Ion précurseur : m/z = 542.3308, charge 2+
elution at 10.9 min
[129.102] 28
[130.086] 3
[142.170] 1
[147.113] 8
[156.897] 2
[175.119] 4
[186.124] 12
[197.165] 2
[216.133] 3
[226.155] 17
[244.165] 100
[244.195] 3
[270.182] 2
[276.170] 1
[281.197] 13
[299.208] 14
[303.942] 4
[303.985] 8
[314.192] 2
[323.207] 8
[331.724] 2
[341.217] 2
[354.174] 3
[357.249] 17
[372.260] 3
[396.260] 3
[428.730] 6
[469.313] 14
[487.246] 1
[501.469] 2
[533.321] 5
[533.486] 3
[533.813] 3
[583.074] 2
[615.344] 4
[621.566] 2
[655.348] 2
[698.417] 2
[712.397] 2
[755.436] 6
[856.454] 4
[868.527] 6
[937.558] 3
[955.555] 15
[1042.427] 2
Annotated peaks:
147.11 → y1 +K
372.26 → y3 +PK
469.31 → y4 +P
698.42 → y6 +TQ
755.44 → y7 +G
868.53 → y8 +L
955.56 → y9 +S
216.13 → b2 +KS
615.34 → b6
712.40 → b7 +P
129.10 → y1-H2O
130.09 → y1-NH3
533.32 → parent-H2O++
533.81 → parent-NH3++
323.21 → int PPK
Peptide call: KSLGTQPPKK - near certain
Mods: none
Molecular formula: C48H86N14O14
Calculated monoisotopic mass: 1082.6448 Da
Bonds covered: 7 of 9
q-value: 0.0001
Protein match: Nucleolar and coiled-body phosphoprotein 1 (NOLC1, Q14978)
Protein positions: 302-311
Precursor neutral mass: 1082.647 Da
Order taken from the database: T5-Q6, P8-K9

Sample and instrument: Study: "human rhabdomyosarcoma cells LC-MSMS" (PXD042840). Biological source: Homo sapiens. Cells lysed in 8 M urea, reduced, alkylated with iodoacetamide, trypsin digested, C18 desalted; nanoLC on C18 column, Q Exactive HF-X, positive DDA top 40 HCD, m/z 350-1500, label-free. Sample conditions: run type: blank. Enzymatic digestion was performed using trypsin. The fragments were produced by HCD.